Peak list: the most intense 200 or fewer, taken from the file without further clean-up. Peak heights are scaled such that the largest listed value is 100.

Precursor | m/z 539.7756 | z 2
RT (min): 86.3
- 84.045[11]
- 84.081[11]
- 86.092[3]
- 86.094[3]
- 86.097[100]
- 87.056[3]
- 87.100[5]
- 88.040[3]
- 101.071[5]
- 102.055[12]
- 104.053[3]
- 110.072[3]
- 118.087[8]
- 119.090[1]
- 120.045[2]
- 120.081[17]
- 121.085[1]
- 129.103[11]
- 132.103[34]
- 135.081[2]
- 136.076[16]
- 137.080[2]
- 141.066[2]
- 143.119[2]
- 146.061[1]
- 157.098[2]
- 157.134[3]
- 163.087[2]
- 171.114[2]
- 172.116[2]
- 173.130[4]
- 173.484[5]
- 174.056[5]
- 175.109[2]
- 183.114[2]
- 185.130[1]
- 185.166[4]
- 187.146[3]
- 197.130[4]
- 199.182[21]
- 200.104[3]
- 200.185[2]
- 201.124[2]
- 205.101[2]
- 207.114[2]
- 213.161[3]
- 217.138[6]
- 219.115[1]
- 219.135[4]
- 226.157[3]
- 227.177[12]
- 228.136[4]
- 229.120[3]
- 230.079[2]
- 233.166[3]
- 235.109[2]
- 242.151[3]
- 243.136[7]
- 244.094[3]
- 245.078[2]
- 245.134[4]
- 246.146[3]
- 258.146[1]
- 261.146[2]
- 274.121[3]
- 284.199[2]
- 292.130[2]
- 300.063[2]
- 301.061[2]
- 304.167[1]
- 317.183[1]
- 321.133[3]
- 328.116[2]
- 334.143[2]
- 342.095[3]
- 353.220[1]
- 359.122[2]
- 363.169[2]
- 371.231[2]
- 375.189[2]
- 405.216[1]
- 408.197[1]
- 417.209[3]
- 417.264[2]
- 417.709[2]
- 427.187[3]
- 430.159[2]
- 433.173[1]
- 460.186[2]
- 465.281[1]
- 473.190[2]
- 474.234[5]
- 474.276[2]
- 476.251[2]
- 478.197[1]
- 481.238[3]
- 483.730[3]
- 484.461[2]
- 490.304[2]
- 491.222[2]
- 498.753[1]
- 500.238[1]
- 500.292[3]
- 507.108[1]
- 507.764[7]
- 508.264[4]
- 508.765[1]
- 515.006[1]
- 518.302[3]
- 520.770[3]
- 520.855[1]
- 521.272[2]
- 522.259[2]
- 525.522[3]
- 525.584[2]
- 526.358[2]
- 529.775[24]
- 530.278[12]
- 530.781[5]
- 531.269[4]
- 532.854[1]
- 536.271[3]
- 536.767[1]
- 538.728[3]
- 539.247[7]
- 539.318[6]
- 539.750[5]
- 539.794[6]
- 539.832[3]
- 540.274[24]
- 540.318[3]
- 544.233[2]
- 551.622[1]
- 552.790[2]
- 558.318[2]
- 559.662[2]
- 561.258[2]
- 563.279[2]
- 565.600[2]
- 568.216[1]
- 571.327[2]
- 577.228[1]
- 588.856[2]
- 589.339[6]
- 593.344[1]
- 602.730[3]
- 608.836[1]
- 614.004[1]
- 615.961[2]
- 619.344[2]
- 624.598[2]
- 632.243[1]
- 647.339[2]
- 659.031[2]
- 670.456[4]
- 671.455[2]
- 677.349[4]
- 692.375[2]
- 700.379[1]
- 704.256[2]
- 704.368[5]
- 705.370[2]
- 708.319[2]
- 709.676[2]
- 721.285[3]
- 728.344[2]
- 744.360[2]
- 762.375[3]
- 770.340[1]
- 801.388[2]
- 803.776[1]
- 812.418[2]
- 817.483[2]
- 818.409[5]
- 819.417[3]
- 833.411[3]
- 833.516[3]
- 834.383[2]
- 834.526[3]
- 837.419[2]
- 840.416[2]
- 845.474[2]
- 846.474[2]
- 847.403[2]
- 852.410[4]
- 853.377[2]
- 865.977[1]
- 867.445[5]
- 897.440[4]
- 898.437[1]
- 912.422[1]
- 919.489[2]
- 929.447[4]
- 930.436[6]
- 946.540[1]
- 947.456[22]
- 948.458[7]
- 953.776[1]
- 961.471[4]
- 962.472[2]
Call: LLGSFADNEL (almost certain)
Elemental formula: C48H75N11O17 | Mass error: +2.2 ppm | Explained intensity: 44% | Bond coverage: 8 of 9 | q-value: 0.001 | Source protein: Protein arginine N-methyltransferase 5 (PRMT5, O14744) | Protein's organism: Homo sapiens | Measured neutral mass: 1077.537 Da
Peak labels: immonium E-H2O (84.045); immonium L/I (86.097); immonium N (87.056); immonium L/I M+1 (87.100); immonium D (88.040); immonium E (102.055); immonium F (120.081); immonium F M+1 (121.085); y1 (132.103); int LG-CO (143.119); int LG (171.114); a2 (199.182); a2 M+1 (200.185); int SF-CO (207.114); int FA (219.115); b2 (227.177); int DN (230.079); int SF (235.109); y2-H2O (243.136); int NE (244.094); int LGS (258.146); y2 (261.146); int GSF-H2O (274.121); b3 (284.199); int GSF (292.130); int FAD (334.143); b4-H2O (353.220); int DNE (359.122); int GSFA (363.169); b4 (371.231); y3 (375.189); int LGSF (405.216); int ADNE (430.159); y4-NH3 (473.190); a5 (490.304); b5-H2O (500.292); b5 (518.302); precursor-NH3++ (531.269); y5-NH3 (544.233); y5 (561.258); b6-H2O (571.327); b6 (589.339); b7 (704.368); b7 M+1 (705.370); y6 (708.319); b8-NH3 (801.388); b8 (818.409); b8 M+1 (819.417); b9-H2O (929.447); b9-NH3 (930.436); b9 (947.456); b9 M+1 (948.458)

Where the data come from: Sample species: Homo sapiens. Recorded for this sample: run type: fraction series; strain: SK-N-MC expressing HLA-A*02:01; material: cells; health: Ewing sarcoma; treatment: interferon gamma; dose: 100 IU/mL; time: 24 h; extract: HLA class I peptides (bb7.2 immunoprecipitation); fraction: 4. Note that the peptides were measured with no protease digestion. Mass spectrometer Orbitrap Fusion, fragmentation HCD.